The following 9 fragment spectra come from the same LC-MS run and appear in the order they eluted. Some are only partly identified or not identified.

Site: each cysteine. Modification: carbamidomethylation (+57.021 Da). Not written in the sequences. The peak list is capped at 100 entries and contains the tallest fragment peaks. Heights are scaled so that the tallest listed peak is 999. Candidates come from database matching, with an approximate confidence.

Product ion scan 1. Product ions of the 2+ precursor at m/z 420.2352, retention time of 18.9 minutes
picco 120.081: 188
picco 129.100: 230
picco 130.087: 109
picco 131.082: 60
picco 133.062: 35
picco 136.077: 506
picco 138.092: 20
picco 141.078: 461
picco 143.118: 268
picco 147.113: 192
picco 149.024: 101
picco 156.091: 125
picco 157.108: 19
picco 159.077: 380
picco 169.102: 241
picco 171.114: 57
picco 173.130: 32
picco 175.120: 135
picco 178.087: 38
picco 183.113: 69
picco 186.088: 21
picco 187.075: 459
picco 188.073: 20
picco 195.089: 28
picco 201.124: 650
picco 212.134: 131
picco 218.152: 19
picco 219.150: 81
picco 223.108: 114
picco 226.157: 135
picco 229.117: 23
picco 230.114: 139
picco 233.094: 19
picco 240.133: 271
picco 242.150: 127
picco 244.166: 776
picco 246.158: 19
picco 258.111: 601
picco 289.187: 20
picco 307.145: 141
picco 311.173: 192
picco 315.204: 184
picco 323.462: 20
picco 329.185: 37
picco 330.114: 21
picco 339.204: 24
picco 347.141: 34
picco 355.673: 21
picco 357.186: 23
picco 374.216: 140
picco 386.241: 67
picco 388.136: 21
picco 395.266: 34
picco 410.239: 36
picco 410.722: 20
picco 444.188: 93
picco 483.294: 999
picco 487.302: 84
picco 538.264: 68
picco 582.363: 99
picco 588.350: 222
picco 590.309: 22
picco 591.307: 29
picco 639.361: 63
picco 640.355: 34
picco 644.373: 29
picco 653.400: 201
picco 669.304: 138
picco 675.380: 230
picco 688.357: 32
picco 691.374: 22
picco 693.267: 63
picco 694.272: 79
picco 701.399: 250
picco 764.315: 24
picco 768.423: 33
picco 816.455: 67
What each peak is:
- y1-17, 130.087
- y1, 147.113
- a2, 159.077
- y2-18, 226.157
- a3, 230.114
- int. PAA, 240.133
- y5^2+, 242.150
- y2, 244.166
- b3, 258.111
- y3, 315.204
- int. AVPA, 339.204
- y4, 386.241
- y5, 483.294
- y6, 582.363
- y7, 653.400
- y8, 768.423
Candidates:
  ADAVPAAPK (99%)
Formula: C37H62N10O12
Share of listed intensity explained: 40%
Cleavages seen: 8 of 8
Order not shown by the fragments: none
Apparently also in the isolation window: YSTLQAR (2+), giving y1 175.120, y2 246.158, y3 374.216, y4 487.302, y5 588.350, y6 675.380

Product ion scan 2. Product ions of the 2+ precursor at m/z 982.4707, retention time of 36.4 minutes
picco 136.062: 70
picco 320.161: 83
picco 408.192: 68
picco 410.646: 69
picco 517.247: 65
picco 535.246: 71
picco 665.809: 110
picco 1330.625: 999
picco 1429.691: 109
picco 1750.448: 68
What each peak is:
- int. GYV, 320.161
- b5-18, 517.247
- b5, 535.246
- y12^2+, 665.809
- y12, 1330.625
- y13, 1429.691
Candidates:
  SQGYVVPESFNHGTSAQR (60%)
  something else (40%)

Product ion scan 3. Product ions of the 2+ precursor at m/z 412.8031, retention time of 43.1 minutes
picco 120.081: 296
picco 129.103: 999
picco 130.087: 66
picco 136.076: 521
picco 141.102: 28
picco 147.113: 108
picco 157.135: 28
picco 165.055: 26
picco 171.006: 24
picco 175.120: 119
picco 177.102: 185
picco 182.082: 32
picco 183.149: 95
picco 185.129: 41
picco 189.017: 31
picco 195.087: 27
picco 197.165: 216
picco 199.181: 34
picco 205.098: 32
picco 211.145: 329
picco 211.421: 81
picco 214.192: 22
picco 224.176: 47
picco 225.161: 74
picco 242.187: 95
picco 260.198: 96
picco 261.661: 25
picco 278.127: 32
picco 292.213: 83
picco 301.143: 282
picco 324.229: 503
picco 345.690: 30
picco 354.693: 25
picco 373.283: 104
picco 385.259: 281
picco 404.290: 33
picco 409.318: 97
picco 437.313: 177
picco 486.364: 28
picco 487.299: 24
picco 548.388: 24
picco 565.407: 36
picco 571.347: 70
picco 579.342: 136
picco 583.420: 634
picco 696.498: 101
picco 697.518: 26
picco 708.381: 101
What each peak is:
- y1-18, 129.103
- y1-17, 130.087
- y1, 147.113
- a2, 214.192
- b2-18, 224.176
- b2-17, 225.161
- b2, 242.187
- y2, 260.198
- y5^2+, 292.213
- int. LPL, 324.229
- y3, 373.283
- precursor-17^2+, 404.290
- int. LPLL, 437.313
- y4, 486.364
- b5-17, 548.388
- b5, 565.407
- y5, 583.420
- y6, 696.498
Candidates:
  KLPLLLK (99%)
Formula: C41H77N9O8
Share of listed intensity explained: 50%
Cleavages seen: 6 of 6
Order not shown by the fragments: none

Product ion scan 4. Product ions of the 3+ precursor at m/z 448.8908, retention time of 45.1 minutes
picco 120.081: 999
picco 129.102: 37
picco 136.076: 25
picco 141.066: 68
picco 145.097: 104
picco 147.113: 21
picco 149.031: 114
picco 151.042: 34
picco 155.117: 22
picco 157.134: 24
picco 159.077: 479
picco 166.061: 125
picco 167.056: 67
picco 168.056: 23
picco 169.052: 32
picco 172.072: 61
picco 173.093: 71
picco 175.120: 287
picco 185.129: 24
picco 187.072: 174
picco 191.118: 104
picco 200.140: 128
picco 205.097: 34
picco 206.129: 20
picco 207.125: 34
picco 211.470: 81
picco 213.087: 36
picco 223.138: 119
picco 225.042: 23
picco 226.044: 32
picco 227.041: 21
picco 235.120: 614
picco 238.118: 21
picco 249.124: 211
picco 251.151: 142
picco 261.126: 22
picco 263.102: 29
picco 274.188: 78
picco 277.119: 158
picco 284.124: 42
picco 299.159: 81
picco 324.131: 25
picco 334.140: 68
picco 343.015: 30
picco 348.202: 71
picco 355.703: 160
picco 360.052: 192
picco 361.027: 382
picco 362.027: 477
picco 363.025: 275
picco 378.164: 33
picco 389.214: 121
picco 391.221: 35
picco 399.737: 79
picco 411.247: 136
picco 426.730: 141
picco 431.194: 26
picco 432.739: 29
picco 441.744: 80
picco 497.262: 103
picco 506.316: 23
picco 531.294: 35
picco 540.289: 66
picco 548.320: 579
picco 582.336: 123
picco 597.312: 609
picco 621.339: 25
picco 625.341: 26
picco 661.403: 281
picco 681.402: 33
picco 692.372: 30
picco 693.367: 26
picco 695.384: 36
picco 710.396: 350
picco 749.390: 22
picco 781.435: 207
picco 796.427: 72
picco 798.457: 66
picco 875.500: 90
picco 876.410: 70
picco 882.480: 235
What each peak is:
- imm. F, 120.081
- int. TA-28, 145.097
- int. AL-28, 157.134
- a2, 159.077
- int. TA, 173.093
- y1, 175.120
- int. AL, 185.129
- b2, 187.072
- y3^2+, 206.129
- int. FE-28, 249.124
- y2, 274.188
- int. FE, 277.119
- y5^2+, 299.159
- int. GEH, 324.131
- b3, 334.140
- y6^2+, 355.703
- int. FET, 378.164
- y7^2+, 391.221
- y3, 411.247
- y8-18^2+, 432.739
- y8^2+, 441.744
- y9-18^2+, 497.262
- y4, 540.289
- y5, 597.312
- y6-17, 693.367
- y6, 710.396
- y7, 781.435
- y8, 882.480
Candidates:
  DAFETALGEHVR (99%)
Formula: C58H89N17O20
Share of listed intensity explained: 47%
Cleavages seen: 10 of 11
Order not shown by the fragments: D1-A2

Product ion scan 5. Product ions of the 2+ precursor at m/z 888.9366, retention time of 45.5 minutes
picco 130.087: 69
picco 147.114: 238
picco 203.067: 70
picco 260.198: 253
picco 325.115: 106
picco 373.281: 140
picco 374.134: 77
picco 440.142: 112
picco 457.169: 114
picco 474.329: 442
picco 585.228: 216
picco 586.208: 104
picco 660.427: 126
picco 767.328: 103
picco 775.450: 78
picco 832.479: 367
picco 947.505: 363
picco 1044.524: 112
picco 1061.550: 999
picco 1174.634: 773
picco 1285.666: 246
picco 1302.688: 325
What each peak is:
- y1-17, 130.087
- y1, 147.114
- b2, 203.067
- y2, 260.198
- y3, 373.281
- b4, 374.134
- b5-18, 457.169
- y4, 474.329
- b6-18, 585.228
- b6-17, 586.208
- y6, 660.427
- y7, 775.450
- y8, 832.479
- y9, 947.505
- y10-17, 1044.524
- y10, 1061.550
- y11, 1174.634
- y12-17, 1285.666
- y12, 1302.688
Candidates:
  DSNGTQLNDGDSVTLIK (99%)
Formula: C72H121N21O31
Share of listed intensity explained: 94%
Cleavages seen: 13 of 16
Order not shown by the fragments: D1-S2, N3-G4, S12-V13

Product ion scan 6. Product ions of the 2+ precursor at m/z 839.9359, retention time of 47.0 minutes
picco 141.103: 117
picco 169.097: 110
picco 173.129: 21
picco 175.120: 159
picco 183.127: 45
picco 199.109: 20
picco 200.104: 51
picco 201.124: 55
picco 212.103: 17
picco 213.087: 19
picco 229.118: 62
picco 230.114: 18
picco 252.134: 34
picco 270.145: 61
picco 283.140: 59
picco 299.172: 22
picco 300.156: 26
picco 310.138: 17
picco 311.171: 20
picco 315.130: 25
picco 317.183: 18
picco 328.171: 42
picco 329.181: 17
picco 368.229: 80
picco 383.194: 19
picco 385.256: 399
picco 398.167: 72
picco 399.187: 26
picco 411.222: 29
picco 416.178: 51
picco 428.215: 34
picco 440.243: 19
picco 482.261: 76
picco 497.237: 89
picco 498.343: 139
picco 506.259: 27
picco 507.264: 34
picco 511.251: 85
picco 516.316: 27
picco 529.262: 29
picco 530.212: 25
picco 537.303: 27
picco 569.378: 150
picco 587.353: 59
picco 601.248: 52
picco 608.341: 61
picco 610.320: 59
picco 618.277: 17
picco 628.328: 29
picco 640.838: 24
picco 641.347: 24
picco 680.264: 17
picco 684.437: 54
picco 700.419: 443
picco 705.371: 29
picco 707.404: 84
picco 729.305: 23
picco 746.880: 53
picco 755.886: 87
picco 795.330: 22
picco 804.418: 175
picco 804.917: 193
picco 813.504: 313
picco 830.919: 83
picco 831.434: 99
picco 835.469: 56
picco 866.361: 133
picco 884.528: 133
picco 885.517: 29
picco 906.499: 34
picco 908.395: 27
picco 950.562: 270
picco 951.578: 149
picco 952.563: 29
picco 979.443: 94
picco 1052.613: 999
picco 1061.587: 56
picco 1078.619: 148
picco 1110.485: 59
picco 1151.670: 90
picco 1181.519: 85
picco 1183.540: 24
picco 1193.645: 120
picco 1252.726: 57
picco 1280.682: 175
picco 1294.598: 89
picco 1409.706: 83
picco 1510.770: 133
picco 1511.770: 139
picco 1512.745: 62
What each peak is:
- a2, 141.103
- b2, 169.097
- y1, 175.120
- int. PT, 199.109
- b3-18, 252.134
- b3, 270.145
- y3-17, 368.229
- y3, 385.256
- b4, 399.187
- y4, 498.343
- int. PTESD, 530.212
- y5, 569.378
- b6, 601.248
- y11^2+, 640.838
- y6, 700.419
- y12^2+, 705.371
- b7, 729.305
- y13-18^2+, 746.880
- y13^2+, 755.886
- y14^2+, 804.418
- y14^2+ isotope, 804.917
- y7, 813.504
- precursor-18^2+, 830.919
- precursor-17^2+, 831.434
- b8, 866.361
- y8, 950.562
- b9, 979.443
- y9-17, 1061.587
- y9, 1078.619
- b10, 1110.485
- b11, 1181.519
- y10, 1193.645
- y11, 1280.682
- b12, 1294.598
- y12, 1409.706
- y13, 1510.770
- y13 isotope, 1511.770
Candidates:
  APTESDQHIMALPLR (99%)
Formula: C72H119N21O23S
Share of listed intensity explained: 58%
Cleavages seen: 13 of 14
Order not shown by the fragments: P13-L14
Apparently also in the isolation window: LDAQTVPAPSIAAVQAK (2+), giving b2 229.118, b3 300.156, b4 428.215, y5 516.316, b5 529.262, y6 587.353, b6 628.328, y11 1052.613, y13 1252.726

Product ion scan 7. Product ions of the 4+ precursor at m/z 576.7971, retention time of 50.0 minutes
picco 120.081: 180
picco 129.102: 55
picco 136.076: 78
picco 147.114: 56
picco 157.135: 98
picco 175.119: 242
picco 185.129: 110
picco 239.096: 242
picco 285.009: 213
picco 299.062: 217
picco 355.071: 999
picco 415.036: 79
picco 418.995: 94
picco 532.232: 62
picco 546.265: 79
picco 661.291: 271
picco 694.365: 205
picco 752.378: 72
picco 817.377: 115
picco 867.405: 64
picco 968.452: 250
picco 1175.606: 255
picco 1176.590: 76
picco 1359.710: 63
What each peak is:
- y1, 175.119
- y5, 546.265
- y6, 661.291
- y8, 817.377
- b11, 1175.606
Candidates:
  VDVLLHPQSADIAQGVDNAADR (90%)
Formula: C97H158N30O35
Share of listed intensity explained: 23%
Cleavages seen: 5 of 21
Order not shown by the fragments: V1-D11, I12-Q14, G15-V16, N18-D21

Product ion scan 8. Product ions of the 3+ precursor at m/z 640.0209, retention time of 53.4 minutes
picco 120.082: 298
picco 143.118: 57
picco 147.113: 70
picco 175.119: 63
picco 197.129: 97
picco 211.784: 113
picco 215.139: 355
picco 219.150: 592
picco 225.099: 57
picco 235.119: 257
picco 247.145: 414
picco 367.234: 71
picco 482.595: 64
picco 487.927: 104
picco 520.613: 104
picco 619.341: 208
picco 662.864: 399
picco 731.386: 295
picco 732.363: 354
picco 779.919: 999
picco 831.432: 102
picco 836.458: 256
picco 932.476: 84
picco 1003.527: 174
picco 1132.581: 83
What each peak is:
- imm. F, 120.082
- y1, 175.119
- a2, 219.150
- int. HS, 225.099
- int. PH, 235.119
- b2, 247.145
- y10^2+, 619.341
- y11^2+, 662.864
- y12^2+, 731.386
- y13^2+, 779.919
- y14^2+, 836.458
Candidates:
  FVLPHSPQDRPAWLVR (90%)
Formula: C90H136N26O21
Share of listed intensity explained: 68%
Cleavages seen: 6 of 15
Order not shown by the fragments: F1-V2, P7-V15

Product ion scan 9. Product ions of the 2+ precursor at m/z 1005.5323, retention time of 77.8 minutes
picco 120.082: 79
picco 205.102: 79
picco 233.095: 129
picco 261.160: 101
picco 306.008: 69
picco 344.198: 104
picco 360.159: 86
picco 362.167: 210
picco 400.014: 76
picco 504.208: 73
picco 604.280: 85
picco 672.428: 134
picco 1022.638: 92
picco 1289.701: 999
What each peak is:
- imm. F, 120.082
- int. TM-28, 205.102
- int. TM, 233.095
- b2, 261.160
- b3-18, 344.198
- int. MEV, 360.159
- b5-18, 604.280
- y6, 672.428
- y11, 1289.701
Candidates:
  LFTMEVPEIYDGIIEIK (60%)
  something else (40%)

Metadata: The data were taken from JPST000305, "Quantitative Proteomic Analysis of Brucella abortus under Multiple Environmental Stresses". This one is from Brucella abortus. Cells were washed, sonicated in lysis buffer, then proteins were reduced, alkylated and trypsin-digested in solution. Nano-LC C18, 195 min gradient, Q Exactive HF, data-dependent top-15 HCD, label-free quantification with Proteome Discoverer/SEQUEST. The protein sample was treated with trypsin for digestion.